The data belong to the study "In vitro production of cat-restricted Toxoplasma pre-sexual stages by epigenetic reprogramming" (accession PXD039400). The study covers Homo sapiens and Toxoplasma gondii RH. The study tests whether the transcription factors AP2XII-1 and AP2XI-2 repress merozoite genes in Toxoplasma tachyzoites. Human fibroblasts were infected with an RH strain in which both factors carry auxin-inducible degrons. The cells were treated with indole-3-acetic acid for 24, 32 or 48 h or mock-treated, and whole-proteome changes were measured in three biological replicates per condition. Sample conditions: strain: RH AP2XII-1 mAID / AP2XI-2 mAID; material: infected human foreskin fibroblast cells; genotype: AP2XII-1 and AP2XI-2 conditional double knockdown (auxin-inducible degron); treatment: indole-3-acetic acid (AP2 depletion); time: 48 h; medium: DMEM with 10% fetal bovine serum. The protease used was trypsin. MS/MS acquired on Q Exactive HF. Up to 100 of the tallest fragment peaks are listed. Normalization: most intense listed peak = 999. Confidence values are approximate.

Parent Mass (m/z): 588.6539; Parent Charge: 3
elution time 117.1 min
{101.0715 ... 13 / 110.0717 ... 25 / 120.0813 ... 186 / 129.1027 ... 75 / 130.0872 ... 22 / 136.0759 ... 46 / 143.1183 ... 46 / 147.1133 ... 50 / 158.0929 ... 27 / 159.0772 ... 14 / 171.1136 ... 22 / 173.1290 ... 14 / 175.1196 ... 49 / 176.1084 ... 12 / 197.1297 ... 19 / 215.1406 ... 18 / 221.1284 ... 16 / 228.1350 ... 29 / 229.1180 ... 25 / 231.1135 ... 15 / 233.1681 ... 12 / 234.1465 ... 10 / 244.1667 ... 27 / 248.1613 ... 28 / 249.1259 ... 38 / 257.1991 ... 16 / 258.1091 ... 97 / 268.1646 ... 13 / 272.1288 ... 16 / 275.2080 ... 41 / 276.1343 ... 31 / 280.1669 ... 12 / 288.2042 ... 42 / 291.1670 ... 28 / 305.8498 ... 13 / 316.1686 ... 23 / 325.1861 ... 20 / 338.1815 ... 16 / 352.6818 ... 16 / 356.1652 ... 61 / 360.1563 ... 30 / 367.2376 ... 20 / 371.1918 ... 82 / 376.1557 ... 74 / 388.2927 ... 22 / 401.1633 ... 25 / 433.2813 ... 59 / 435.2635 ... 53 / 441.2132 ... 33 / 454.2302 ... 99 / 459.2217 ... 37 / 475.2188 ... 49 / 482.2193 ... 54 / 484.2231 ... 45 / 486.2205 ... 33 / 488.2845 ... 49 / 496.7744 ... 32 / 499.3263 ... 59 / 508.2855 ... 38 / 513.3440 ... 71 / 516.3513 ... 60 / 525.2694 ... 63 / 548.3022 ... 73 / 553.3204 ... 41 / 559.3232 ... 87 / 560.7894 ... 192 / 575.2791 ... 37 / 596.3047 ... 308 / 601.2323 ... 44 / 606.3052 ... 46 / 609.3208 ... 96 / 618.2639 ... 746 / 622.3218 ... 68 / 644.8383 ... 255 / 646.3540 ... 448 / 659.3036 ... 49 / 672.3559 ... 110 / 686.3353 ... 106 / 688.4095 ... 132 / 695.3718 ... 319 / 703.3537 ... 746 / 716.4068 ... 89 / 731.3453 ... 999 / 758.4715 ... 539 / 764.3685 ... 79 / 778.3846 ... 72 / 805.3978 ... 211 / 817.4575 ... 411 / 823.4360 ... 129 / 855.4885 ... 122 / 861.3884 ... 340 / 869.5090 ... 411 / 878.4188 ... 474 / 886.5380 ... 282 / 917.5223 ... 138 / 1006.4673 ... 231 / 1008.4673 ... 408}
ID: W[Dioxidation]RENLFQLEQLKK [fairly confident, 85%]
Modified residues: dioxidation on W1
Calculated mass: 1762.9366 Da
Precursor error: +1.8 ppm
Bond coverage: 8 of 12
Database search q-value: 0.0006
Precursor neutral mass: 1762.940 Da
Fragment assignments: 101.0715 [imm(Q)]; 120.0813 [imm(F)]; 129.1027 [y1-H2O]; 130.0872 [y1-NH3]; 147.1133 [y1]; 228.1350 [internal-NL]; 257.1991 [y2-H2O]; 258.1091 [internal-EQ]; 275.2080 [y2]; 276.1343 [internal-FQ]; 371.1918 [internal-QLE]; 388.2927 [y3]; 435.2635 [y7-NH3^2]; 499.3263 [y4-NH3]; 516.3513 [y4]; 601.2323 [b4-NH3]; 618.2639 [b4]; 703.3537 [a5]; 731.3453 [b5]; 758.4715 [y6]; 861.3884 [b6-NH3]; 869.5090 [y7-NH3]; 878.4188 [b6]; 886.5380 [y7]; 1006.4673 [b7]